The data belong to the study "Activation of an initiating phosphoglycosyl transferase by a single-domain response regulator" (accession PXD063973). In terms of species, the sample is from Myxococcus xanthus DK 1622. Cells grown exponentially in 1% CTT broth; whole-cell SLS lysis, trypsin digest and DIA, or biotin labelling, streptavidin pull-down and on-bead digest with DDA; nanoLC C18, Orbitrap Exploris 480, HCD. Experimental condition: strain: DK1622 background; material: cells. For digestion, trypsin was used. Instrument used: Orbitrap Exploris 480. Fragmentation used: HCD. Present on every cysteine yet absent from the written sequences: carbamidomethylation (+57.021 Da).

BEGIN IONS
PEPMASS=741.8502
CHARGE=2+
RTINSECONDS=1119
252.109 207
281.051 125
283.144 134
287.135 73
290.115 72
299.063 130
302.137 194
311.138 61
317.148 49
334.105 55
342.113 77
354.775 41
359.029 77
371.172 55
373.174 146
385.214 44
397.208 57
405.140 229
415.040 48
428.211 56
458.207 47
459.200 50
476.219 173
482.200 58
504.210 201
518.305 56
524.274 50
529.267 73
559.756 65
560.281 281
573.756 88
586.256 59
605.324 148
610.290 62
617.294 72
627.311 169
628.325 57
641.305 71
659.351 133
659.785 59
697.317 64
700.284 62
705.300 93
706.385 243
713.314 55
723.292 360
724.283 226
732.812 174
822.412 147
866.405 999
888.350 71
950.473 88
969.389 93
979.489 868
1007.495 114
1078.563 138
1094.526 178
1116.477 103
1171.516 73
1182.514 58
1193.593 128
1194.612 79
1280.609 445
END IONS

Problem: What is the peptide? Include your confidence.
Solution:
1. AMSDVICTSSNAVK - very high

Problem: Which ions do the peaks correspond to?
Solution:
290.115	b3
302.137	internal SDV
334.105	internal MSD
405.140	b4
476.219	a5
504.210	b5
605.324	y6
617.294	b6
697.317	y13-H2O^2
706.385	y7
866.405	y8
979.489	y9
1078.563	y10
1193.593	y11
1280.609	y12

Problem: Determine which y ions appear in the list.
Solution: y6, y7, y8, y9, y10, y11 and y12.

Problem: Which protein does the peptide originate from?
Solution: Quinolinate synthase (nadA, Q1D951), residues 122 to 135.

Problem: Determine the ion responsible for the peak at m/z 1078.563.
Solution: mz=1078.563; ion=y10; description=the last 10 residues (VICTSSNAVK), charge 1+